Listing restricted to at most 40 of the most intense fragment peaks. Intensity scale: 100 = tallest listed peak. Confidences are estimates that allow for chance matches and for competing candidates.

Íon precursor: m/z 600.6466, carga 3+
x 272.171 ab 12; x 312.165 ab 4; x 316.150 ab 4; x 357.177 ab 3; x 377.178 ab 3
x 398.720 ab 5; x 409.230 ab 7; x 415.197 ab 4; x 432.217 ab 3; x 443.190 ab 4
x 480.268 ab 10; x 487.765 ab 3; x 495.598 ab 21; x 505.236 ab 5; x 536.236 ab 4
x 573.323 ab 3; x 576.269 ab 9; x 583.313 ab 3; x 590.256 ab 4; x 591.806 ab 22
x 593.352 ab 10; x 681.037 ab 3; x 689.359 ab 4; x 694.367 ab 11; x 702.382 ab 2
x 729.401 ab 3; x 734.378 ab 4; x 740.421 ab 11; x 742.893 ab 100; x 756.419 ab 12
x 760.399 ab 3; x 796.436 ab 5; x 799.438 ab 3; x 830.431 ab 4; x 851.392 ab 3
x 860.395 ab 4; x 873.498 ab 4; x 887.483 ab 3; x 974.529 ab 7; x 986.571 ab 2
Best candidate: SDIPGSLRDVAIAQSDR [99%]
Mods: none; Chemical formula: C74H126N24O28; Monoisotopic mass: 1798.9173 Da; Mass error: +0.4 ppm; Matched intensity: 50%; Bonds covered: 8 of 16; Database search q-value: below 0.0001; From protein: SAM-dependent methyltransferase (BHS09_10905, A0AAE6FY80); Position in protein: 93-109; Precursor neutral mass: 1798.918 Da; Order taken from the database: S1-D2, G5-V10, S15-R17
Ions assigned: 742.893 y14++ | 495.598 y14+++ | 694.367 y13++ | 576.269 y5 | 505.236 y4 | 316.150 b3 | 734.378 y14-NH3++ | 689.359 y6 | 760.399 y7 | 799.438 y15++ | 377.178 y3
Looks chimeric with: EPSFFLAHPR, 2+, precursor 600.81. Ions: 272.171 y2 | 409.230 y3 | 480.268 y4 | 593.352 y5 | 740.421 y6 | 887.483 y7

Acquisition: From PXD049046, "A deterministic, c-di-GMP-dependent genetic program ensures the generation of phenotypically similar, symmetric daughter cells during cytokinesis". Source species: Myxococcus xanthus. Sample details: material: cells; treatment: biotin 100 µM and cephalexin 35 µg/ml; time: 4 h; medium: 1% CTT liquid medium; extract: streptavidin enrichment of biotinylated proteins, on-bead tryptic digest. The sample was digested using trypsin. The instrument in this experiment was Orbitrap Exploris 480; ions were fragmented by HCD.